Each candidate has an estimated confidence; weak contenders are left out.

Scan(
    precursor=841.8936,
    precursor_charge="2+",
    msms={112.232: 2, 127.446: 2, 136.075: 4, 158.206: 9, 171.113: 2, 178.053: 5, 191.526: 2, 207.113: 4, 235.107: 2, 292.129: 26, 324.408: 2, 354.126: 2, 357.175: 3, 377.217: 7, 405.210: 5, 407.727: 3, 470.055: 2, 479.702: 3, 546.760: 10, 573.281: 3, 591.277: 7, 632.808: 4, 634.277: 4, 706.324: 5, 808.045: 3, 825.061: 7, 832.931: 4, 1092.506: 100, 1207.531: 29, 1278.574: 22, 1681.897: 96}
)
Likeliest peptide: AYGLADPSTTGQMSGAR
Confidence: 90%
Precursor error: -0.2 ppm | Matched intensity: 60% | From protein: Nuclear receptor coactivator 3 (NCOA3, Q9Y6Q9) | Neutral mass: 1681.773 Da
Peak assignments: Y immonium (136.075) | int. GL (171.113) | a2 (207.113) | b2 (235.107) | b3 (292.129) | int. GLAD (357.175) | a4 (377.217) | b4 (405.210) | y11²⁺ (546.760) | b6 (591.277) | y7 (706.324) | y11 (1092.506) | y12 (1207.531) | y13 (1278.574)

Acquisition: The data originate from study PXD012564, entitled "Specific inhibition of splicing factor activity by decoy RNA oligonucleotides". Sample origin: Homo sapiens. The sample: strain: HEK293; material: nuclear extract; extract: biotinylated RNA oligonucleotide pull-down. Digestion of the proteins employed trypsin. Measurements were performed with Q Exactive as the instrument. Fragments with a clear isotope pattern were recalculated as singly charged ions.